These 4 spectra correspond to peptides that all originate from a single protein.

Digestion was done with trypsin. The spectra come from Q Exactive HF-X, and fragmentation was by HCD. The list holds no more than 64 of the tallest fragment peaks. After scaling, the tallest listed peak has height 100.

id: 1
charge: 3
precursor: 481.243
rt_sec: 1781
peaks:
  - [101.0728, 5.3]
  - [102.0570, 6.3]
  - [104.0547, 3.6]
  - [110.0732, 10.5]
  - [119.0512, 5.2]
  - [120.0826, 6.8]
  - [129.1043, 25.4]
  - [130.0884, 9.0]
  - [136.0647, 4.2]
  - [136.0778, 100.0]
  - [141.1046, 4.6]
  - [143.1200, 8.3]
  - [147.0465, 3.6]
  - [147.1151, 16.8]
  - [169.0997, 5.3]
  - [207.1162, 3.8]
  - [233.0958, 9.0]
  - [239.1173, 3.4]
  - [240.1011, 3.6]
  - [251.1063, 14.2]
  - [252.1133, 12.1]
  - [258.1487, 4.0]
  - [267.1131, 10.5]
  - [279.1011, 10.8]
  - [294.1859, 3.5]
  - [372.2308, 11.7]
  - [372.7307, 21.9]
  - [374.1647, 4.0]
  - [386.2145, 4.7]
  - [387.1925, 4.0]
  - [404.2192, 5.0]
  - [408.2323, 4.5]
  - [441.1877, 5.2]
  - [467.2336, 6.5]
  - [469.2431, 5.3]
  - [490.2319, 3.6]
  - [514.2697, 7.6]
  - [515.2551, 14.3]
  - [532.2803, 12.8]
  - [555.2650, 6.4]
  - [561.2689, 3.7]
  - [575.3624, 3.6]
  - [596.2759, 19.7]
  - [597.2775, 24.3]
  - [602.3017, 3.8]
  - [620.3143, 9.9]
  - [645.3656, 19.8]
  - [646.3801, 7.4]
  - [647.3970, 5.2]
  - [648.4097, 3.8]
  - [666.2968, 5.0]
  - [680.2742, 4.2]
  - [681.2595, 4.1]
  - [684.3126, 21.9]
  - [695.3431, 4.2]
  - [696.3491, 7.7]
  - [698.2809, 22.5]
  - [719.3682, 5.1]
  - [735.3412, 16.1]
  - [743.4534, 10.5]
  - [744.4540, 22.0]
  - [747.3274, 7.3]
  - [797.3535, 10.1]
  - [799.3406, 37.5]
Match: NHTETDVLQQEK (confidence 0.99)
Peak annotations: 101.0728 -> imm. Q, 102.0570 -> imm. E, 110.0732 -> imm. H, 129.1043 -> y1-18, 130.0884 -> y1-17, 147.1151 -> y1, 233.0958 -> b4-17^2+, 252.1133 -> b2, 258.1487 -> y2-18, 387.1925 -> y3-17, 404.2192 -> y3, 514.2697 -> y4-18, 515.2551 -> y4-17, 532.2803 -> y4, 645.3656 -> y5, 680.2742 -> b6-18, 681.2595 -> b6-17, 698.2809 -> b6, 797.3535 -> b7
Another precursor seems to contribute: HESLEVPASNVKK (3+), giving 267.1131 -> b2, 467.2336 -> b4, 575.3624 -> y5, 596.2759 -> b5, 695.3431 -> b6, 743.4534 -> y7

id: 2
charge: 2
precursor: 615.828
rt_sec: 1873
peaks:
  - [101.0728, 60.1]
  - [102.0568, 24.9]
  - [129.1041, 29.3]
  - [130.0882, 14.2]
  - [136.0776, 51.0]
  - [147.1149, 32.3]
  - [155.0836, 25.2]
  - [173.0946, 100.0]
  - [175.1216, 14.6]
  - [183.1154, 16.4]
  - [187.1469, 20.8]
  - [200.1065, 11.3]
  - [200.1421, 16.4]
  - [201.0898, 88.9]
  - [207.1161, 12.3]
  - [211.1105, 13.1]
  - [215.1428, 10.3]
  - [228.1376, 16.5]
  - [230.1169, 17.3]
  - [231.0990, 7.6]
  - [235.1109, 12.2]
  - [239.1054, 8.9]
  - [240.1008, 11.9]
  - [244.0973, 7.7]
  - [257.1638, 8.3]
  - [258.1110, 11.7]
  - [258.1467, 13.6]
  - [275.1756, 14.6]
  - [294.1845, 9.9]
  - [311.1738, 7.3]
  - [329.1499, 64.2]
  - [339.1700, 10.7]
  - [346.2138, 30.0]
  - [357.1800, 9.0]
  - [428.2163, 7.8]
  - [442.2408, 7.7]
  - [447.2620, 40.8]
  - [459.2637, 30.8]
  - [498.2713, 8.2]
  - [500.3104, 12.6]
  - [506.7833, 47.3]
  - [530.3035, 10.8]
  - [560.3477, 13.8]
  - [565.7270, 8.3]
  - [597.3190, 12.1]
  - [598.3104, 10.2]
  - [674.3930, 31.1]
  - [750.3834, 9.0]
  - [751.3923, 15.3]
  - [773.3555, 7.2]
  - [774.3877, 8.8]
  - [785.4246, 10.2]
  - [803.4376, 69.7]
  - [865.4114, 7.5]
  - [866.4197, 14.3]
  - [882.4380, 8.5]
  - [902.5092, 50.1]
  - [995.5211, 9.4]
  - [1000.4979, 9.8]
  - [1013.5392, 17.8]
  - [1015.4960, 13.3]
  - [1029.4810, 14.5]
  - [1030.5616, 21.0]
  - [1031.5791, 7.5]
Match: AEQVENLTAQK (confidence 0.99)
Peak annotations: 101.0728 -> imm. Q, 102.0568 -> imm. E, 129.1041 -> y1-18, 130.0882 -> y1-17, 147.1149 -> y1, 173.0946 -> a2, 187.1469 -> int LT-28, 200.1065 -> int AQ, 200.1421 -> int QV-28, 201.0898 -> b2, 215.1428 -> int LT, 228.1376 -> int QV, 230.1169 -> int EQ-28, 240.1008 -> int EQ-18, 244.0973 -> int EN, 257.1638 -> y2-18, 258.1110 -> int EQ, 258.1467 -> y2-17, 275.1756 -> y2, 329.1499 -> b3, 339.1700 -> int EQV-18, 346.2138 -> y3, 357.1800 -> int EQV, 428.2163 -> b4, 447.2620 -> y4, 506.7833 -> y9-18^2+, 560.3477 -> y5, 674.3930 -> y6, 785.4246 -> y7-18, 803.4376 -> y7, 902.5092 -> y8, 1013.5392 -> y9-17, 1030.5616 -> y9
Another precursor seems to contribute: AEYDGYAPTNK (2+), giving 459.2637 -> y4, 530.3035 -> y5, 750.3834 -> y7, 865.4114 -> y8

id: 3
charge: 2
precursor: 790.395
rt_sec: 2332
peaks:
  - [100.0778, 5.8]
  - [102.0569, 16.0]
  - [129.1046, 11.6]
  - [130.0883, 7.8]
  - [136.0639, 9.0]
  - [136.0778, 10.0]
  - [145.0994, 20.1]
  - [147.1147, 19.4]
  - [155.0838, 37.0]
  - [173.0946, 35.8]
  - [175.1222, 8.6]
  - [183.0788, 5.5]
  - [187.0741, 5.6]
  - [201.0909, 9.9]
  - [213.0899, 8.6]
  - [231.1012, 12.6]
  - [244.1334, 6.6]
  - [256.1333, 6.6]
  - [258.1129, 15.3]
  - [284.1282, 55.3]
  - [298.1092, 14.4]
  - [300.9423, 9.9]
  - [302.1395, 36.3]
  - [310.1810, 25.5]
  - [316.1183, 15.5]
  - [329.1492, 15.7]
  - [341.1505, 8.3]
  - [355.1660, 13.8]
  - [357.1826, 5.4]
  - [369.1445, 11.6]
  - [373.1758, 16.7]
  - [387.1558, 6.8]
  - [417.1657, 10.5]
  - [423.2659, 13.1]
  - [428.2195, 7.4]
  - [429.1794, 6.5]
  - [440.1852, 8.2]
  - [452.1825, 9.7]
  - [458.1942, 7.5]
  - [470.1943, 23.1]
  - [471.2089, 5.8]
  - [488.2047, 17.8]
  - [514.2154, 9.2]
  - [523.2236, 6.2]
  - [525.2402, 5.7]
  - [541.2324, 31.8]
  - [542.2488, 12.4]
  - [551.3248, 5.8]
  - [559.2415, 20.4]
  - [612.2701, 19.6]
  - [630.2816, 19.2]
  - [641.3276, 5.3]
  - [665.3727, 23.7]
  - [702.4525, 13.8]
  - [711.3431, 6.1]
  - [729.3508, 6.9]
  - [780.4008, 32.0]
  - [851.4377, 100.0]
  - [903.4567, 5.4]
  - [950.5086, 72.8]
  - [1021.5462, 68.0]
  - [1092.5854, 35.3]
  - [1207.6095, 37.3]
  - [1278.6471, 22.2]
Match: ATEADAAVADNQLYK (confidence 0.99)
Peak annotations: 102.0569 -> imm. E, 129.1046 -> y1-18, 130.0883 -> y1-17, 136.0778 -> imm. Y, 145.0994 -> a2, 147.1147 -> y1, 155.0838 -> b2-18, 173.0946 -> b2, 183.0788 -> int EA-18, 187.0741 -> int AD, 201.0909 -> int EA, 213.0899 -> int TE-18, 231.1012 -> int TE, 258.1129 -> int ADA, 284.1282 -> b3-18, 298.1092 -> int EAD-18, 302.1395 -> b3, 310.1810 -> y2, 316.1183 -> int EAD, 329.1492 -> int ADAA, 355.1660 -> b4-18, 357.1826 -> int DAAV, 373.1758 -> b4, 387.1558 -> int EADA, 417.1657 -> int TEAD, 423.2659 -> y3, 429.1794 -> int ADNQ, 470.1943 -> b5-18, 488.2047 -> b5, 541.2324 -> b6-18, 551.3248 -> y4, 559.2415 -> b6, 612.2701 -> b7-18, 630.2816 -> b7, 665.3727 -> y5, 711.3431 -> b8-18, 729.3508 -> b8, 780.4008 -> y6, 851.4377 -> y7, 950.5086 -> y8, 1021.5462 -> y9, 1092.5854 -> y10, 1207.6095 -> y11, 1278.6471 -> y12

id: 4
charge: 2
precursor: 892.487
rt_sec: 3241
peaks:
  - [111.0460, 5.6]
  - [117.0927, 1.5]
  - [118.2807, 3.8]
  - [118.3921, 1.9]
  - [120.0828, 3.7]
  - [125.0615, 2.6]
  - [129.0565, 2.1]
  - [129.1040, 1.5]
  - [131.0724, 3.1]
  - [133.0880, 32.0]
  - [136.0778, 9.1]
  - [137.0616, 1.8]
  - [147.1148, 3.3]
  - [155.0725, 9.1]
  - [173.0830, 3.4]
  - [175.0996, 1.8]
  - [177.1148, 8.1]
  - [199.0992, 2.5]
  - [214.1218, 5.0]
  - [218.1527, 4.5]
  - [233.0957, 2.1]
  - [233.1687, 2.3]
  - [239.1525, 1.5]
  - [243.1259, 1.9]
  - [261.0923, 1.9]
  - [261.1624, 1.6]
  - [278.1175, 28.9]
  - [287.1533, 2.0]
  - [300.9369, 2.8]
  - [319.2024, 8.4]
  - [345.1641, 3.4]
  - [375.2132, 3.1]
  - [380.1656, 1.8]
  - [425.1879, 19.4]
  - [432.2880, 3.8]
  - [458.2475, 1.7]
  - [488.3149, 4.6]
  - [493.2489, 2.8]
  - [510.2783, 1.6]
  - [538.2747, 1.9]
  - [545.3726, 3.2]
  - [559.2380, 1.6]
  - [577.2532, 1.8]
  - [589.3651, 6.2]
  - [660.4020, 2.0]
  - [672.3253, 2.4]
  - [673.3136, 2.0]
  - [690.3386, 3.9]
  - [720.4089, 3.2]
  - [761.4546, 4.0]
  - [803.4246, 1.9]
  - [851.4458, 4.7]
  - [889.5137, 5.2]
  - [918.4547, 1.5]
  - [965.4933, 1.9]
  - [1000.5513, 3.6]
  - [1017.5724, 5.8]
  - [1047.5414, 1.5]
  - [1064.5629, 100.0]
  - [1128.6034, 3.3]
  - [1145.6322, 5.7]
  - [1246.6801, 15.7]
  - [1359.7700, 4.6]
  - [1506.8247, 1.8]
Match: YNFLTQQQTDLLTAK (confidence 0.90)
Peak annotations: 120.0828 -> imm. F, 129.1040 -> y1-18, 136.0778 -> imm. Y, 147.1148 -> y1, 218.1527 -> y2, 261.0923 -> b2-17, 278.1175 -> b2, 319.2024 -> y3, 425.1879 -> b3, 432.2880 -> y4, 510.2783 -> a4, 538.2747 -> b4, 545.3726 -> y5, 660.4020 -> y6, 761.4546 -> y7, 889.5137 -> y8, 1000.5513 -> y9-17, 1017.5724 -> y9, 1128.6034 -> y10-17, 1145.6322 -> y10, 1246.6801 -> y11, 1359.7700 -> y12, 1506.8247 -> y13

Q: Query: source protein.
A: Chromosome partition protein Smc (smc, A0A2X0QQ28, Brochothrix thermosphacta).

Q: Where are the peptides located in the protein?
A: NHTETDVLQQEK (426-437), ATEADAAVADNQLYK (464-478), AEQVENLTAQK (806-816), YNFLTQQQTDLLTAK (1001-1015).

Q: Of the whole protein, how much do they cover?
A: Coverage = 53/1187 residues = 4%.